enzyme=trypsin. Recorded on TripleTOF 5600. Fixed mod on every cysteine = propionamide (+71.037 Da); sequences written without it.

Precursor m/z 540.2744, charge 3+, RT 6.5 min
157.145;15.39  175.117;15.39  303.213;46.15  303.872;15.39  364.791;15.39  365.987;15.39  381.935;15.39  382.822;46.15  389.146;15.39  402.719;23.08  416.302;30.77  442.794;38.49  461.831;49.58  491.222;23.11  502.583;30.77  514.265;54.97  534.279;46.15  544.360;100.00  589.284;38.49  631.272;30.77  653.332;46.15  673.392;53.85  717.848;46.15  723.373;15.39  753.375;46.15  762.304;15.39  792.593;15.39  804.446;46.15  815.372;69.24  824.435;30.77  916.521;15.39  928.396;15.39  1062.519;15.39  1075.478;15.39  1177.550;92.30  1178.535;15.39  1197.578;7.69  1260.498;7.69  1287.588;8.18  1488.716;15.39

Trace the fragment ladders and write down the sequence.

Taking the precursor at m/z 540.2744 with its charge of 3+, we get a neutral mass of 1617.801 Da.

The y series goes from the C-terminus, and its starting value is water plus a proton (19.018):
y1 175.117: +156.099 = R
y2 303.213: +128.096 = K
y3 416.302: +113.089 = L/I
y4 544.360: +128.058 = Q
y5 673.392: +129.032 = E
y6 804.446: +131.054 = M
y8 1062.519: +258.073 = tentatively E + E
y9 1177.550: +115.031 = D
From the end of the y ladder to the whole peptide (MH+): 441.26 = an open gap

Reading, N- to C-terminus: [441.26]D[258.073]MEQLKR (unresolved stretches are given as masses). L stands for leucine or isoleucine, which have the same mass.

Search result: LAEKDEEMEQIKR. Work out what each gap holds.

Gap 441.26 -> LAEK (441.259)
Gap 258.073 -> EE (258.085)
Total: 1617.803 Da calculated, 1617.801 Da from the precursor.

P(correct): 0.99
What each peak is: {"y1": 175.117, "y2": 303.213, "MEQ internal": 389.146, "y6++": 402.719, "y3": 416.302, "y12+++": 502.583, "p-H2O+++": 534.279, "y4": 544.360, "y9++": 589.284, "y10++": 653.332, "y5": 673.392, "y11++": 717.848, "y12++": 753.375, "y6": 804.446, "b7": 815.372, "b8-H2O": 928.396, "y8": 1062.519, "b9": 1075.478, "y9": 1177.550, "y12-NH3": 1488.716}